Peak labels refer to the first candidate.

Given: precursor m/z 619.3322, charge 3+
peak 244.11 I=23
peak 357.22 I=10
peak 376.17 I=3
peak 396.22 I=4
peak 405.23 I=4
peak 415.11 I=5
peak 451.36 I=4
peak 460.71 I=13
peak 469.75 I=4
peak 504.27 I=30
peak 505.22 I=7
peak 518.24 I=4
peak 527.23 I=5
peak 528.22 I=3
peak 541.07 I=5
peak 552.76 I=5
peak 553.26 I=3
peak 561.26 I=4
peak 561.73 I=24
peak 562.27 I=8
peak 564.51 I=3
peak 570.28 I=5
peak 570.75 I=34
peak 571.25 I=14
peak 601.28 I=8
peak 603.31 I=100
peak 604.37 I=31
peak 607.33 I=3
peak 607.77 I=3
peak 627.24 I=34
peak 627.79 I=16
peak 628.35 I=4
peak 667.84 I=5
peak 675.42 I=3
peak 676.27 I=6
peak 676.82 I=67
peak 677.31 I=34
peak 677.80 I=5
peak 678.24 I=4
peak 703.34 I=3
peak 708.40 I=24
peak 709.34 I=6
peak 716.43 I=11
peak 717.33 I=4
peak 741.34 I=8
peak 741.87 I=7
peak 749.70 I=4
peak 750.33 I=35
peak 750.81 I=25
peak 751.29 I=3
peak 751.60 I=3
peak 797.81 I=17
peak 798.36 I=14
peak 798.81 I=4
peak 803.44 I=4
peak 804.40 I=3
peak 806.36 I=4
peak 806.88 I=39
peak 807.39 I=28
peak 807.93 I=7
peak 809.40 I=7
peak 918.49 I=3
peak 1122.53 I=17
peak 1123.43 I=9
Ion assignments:
y2 +PQ: 244.11
y3 +L: 357.22
y5 +VF: 603.31
y6 +I: 716.43
y7 +S: 803.44
y8 +D: 918.49
b1 +[+304.2071]-A: 376.17
b3 +QG: 561.26
b4 +F: 708.40
b5 +T: 809.40
b7++ +ED: 527.23
b8++ +S: 570.75
b9++ +I: 627.24
b10++ +V: 676.82
b11++ +F: 750.33
b12++ +L: 806.88
b7-H2O++: 518.24
b8-H2O: 1122.53
b8-H2O++: 561.73
b11-H2O++: 741.34
y4 or b2: 504.27
y5 M+1: 604.37
b4 M+1: 709.34
y6 M+1: 717.33
b8-H2O M+1: 1123.43
Putative peptide: [+304.2071]-AQGFTEDSIVFLPQ
Confidence: 0.99
Alternatives: none close
Molecular formula: C79[13C]7H131N17[15N]2O26 | Intensity explained: 64% | Backbone bonds with an ion: 11 of 13 | Order not fixed by the main ion series: Q2-G3, P13-Q14

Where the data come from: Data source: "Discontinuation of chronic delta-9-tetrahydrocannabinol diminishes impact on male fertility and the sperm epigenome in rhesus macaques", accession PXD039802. Sample origin: Macaca mulatta. Conditions of this sample: run type: fraction series; material: seminal fluid; mixed conditions: pre-THC, moderate THC, heavy THC and post-discontinuation samples plus pooled reference. enzyme=trypsin. The mass spectrometer was Orbitrap Fusion. Fragment m/z values are accurate only to about 0.5.